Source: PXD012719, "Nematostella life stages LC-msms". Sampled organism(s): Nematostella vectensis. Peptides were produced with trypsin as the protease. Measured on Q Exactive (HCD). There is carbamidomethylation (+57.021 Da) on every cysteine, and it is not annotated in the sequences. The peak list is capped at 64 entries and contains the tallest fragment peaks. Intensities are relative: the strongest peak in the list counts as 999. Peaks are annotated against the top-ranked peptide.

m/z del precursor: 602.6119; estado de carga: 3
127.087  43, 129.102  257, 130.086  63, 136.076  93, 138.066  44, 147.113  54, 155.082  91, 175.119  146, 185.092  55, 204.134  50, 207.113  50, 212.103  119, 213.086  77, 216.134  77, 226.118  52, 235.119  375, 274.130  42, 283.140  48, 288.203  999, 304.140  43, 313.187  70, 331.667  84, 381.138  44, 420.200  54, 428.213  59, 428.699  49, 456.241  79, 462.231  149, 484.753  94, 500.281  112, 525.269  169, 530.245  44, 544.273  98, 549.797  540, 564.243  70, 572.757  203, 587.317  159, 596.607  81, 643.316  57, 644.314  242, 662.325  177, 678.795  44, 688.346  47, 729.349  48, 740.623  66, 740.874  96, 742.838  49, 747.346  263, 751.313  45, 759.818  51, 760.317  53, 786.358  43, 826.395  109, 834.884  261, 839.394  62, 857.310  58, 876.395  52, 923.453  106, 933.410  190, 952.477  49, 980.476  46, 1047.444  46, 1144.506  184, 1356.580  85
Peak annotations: 175.12 (y1) | 185.09 (internal-PS) | 212.10 (internal-PN) | 213.09 (internal-PD) | 216.13 (internal-SK) | 235.12 (b2) | 288.20 (y2) | 304.14 (b3-H2O) | 313.19 (internal-PSK) | 331.67 (b6^2) | 428.21 (b8-H2O^2) | 428.70 (b8-NH3^2) | 500.28 (y4) | 525.27 (internal-PSKPD) | 530.25 (b10^2) | 564.24 (y10-NH3^2) | 572.76 (y10^2) | 587.32 (y5) | 596.61 (precursor-H2O^3) | 644.31 (b6-H2O) | 662.33 (b6) | 678.80 (y12^2) | 742.84 (y13^2) | 747.35 (y6) | 751.31 (b14-NH3^2) | 759.82 (b14^2) | 760.32 (b14^2 13C) | 786.36 (y14^2) | 834.88 (y15^2) | 876.40 (y7) | 933.41 (y8) | 1047.44 (y9) | 1144.51 (y10) | 1356.58 (y12)
Likeliest peptide: HPSKPDPNGECSPDLR
Reliability: 0.99
PTMs: only the fixed ones
Elemental formula: C74H116N24O27S
Precursor mass error: -1.3 ppm
Intensity explained: 64%
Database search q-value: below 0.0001
Neutral mass: 1804.814 Da